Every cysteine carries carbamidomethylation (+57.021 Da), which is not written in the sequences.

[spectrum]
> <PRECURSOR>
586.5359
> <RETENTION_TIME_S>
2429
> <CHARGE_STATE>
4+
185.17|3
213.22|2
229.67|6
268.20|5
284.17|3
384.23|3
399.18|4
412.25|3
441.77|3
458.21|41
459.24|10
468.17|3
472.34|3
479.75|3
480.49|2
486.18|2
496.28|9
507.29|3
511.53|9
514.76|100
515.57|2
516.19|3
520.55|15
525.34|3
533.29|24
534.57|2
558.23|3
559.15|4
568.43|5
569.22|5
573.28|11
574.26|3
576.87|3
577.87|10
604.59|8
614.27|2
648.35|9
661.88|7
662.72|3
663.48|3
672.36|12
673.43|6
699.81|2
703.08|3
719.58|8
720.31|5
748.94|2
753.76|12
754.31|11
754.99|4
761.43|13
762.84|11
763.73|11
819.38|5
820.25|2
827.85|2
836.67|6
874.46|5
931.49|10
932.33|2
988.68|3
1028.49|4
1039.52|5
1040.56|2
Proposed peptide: RKPSVPDTASPADDSFVDPGER (0.90)
Mods: none
Calculated mass: 2342.1139 Da
Mass error: +0.3 ppm
Matched intensity: 36%
Cleavages seen: 6 of 21
From protein: SH2/SH3 adapter protein Nck1 (Nck1, Q99M51)
Precursor neutral mass: 2342.114 Da
Residues the ladder does not order: R1-V5, P6-S10, P11-S15, P19-R22
Explained peaks:
y4	458.21
b10²⁺	520.55
y6	672.36
b15²⁺	762.84
b15-H2O²⁺ or b15-NH3²⁺	754.31
y5	573.28
y4 isotope	459.24
b6-NH3	648.35
y9²⁺ or b10-H2O²⁺	511.53
b12²⁺ or y11²⁺	604.59
y6 isotope	673.43
y4²⁺	229.67
b5	568.43
y7	819.38
b2-NH3	268.20
b10	1039.52
y5 isotope	574.26
b10 isotope	1040.56
y7 isotope	820.25

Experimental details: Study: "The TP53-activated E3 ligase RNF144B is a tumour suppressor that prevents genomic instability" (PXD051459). The sample under study is from Mus musculus. Sample conditions: material: oncogene-expressing (E1A, HRas G12V) mouse embryonic fibroblasts; genotype: control shRNA (Renilla); medium: DMEM with 10% FBS. The proteins were cleaved with trypsin. Tandem mass spectra were obtained on Orbitrap Eclipse by means of HCD fragmentation. Fragments were measured at unit resolution, so match them within 0.5 m/z.